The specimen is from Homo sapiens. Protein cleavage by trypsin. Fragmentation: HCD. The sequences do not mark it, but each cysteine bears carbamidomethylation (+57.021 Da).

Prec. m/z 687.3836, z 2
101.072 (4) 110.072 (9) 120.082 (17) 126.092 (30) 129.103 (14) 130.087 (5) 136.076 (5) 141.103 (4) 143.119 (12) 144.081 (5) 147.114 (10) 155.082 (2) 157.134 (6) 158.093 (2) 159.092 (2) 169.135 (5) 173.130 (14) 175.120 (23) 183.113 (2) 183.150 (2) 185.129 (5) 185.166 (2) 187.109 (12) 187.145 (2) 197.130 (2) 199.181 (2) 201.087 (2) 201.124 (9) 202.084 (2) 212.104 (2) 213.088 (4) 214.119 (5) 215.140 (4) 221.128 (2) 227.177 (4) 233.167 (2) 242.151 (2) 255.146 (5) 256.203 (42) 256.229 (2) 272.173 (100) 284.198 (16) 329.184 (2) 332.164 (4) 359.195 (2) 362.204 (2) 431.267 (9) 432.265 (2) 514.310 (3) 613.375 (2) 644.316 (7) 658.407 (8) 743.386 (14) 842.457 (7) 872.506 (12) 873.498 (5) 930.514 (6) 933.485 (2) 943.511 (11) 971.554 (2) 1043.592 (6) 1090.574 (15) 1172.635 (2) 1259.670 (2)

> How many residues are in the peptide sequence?
Residue count: 11.

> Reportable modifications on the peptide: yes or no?
Yes. Modification list: acetylation on the N-terminus.

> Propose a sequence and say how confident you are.
[+42.0106]-KLFTVVAWDPR
Match probability: 85%
Alternatives: K[+42.0106]LFTVVAWDPR (prob. 5%)

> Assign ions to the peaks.
imm. F = 120.082 | a(1) = 143.119 | y(1)-NH3 = 158.093 | imm. W = 159.092 | internal TV-CO = 173.130 | y(1) = 175.120 | internal TV-H2O = 183.113 | internal TV = 201.124 | internal DP = 213.088 | y(2)-NH3 = 255.146 | a(2) = 256.203 | y(2) = 272.173 | b(2) = 284.198 | b(3) = 431.267 | b(4)-H2O = 514.310 | b(5)-H2O = 613.375 | y(5) = 644.316 | y(6) = 743.386 | y(7) = 842.457 | y(8) = 943.511 | y(9) = 1090.574